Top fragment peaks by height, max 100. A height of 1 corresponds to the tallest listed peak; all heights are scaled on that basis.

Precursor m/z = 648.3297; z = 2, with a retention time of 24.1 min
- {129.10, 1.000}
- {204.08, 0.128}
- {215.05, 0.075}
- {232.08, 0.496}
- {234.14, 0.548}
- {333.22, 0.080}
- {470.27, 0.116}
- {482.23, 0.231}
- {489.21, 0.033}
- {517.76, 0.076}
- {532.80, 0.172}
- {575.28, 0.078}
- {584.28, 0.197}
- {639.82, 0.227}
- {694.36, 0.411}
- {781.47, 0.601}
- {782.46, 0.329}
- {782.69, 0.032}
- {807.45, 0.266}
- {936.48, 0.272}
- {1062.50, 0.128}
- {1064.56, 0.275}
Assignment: AC[Carbamidomethyl]KEISHHVSK 0.99
Calculated monoisotopic mass: 1294.6452 Da; Precursor error: -0.3 ppm; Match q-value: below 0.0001; From protein: Fructose-1,6-bisphosphatase class 1 (fbp, Q88CY9); Measured neutral mass: 1294.645 Da; Order not fixed by the main ion series: A1-C2, S6-H7
Fragment matches:
129.10	y1-H2O
204.08	a2
232.08	b2
234.14	y2
333.22	y3
470.27	y4
482.23	b8++
489.21	b4
532.80	y9++
575.28	b10++
584.28	b5-H2O
639.82	p-NH3++
694.36	y6
807.45	y7
936.48	y8
1062.50	b9
1064.56	y9

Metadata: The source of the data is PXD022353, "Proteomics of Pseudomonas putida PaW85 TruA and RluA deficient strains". The sample is from Pseudomonas putida KT2440. Experimental condition: strain: PaW85 (KT2440 isogenic); material: whole cells; genotype: truA deletion; medium: M9 glucose + casamino acids; time: mid-log phase. Digestion of the proteins employed trypsin. The instrument in this experiment was LTQ Orbitrap XL.